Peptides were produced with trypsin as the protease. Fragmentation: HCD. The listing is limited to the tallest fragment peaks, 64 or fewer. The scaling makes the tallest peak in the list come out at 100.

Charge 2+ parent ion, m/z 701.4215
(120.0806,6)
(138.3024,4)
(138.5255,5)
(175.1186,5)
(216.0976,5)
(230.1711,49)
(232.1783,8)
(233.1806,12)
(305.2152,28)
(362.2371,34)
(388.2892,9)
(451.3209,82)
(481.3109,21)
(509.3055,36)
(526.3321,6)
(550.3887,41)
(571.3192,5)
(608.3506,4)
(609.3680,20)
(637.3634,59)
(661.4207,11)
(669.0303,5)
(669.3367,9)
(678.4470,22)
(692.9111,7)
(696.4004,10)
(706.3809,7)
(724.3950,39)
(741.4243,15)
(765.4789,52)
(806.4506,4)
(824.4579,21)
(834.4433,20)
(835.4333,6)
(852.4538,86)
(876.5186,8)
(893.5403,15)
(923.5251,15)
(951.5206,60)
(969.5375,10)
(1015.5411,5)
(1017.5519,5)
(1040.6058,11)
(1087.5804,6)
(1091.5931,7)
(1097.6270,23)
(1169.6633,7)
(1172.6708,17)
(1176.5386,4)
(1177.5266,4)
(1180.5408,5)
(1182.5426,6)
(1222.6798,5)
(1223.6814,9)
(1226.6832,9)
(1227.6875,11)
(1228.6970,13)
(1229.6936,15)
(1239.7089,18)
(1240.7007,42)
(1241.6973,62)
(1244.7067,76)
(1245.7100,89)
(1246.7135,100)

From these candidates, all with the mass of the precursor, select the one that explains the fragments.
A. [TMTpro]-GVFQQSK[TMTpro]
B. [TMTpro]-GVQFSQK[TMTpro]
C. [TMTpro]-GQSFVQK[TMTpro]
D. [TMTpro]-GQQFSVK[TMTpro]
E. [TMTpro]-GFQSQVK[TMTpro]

E, i.e. [TMTpro]-GFQSQVK[TMTpro]. Totals of matched b and y ions: 4 for A, 4 for B, 6 for C, 6 for D and 12 for E.

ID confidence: almost certain, 99%
Labelled peaks: 451.3209: y1 | 550.3887: y2 | 678.4470: y3 | 765.4789: y4 | 893.5403: y5 | 1040.6058: y6 | 362.2371: b1 | 509.3055: b2 | 637.3634: b3 | 724.3950: b4 | 852.4538: b5 | 951.5206: b6 | 661.4207: y3-NH3 | 876.5186: y5-NH3 | 706.3809: b4-H2O | 834.4433: b5-H2O | 835.4333: b5-NH3 | 481.3109: a2 | 609.3680: a3 | 696.4004: a4 | 824.4579: a5 | 923.5251: a6 | 692.9111: prec-NH3++ | 216.0976: int. QS | 120.0806: F immonium | 305.2152: cleaved tag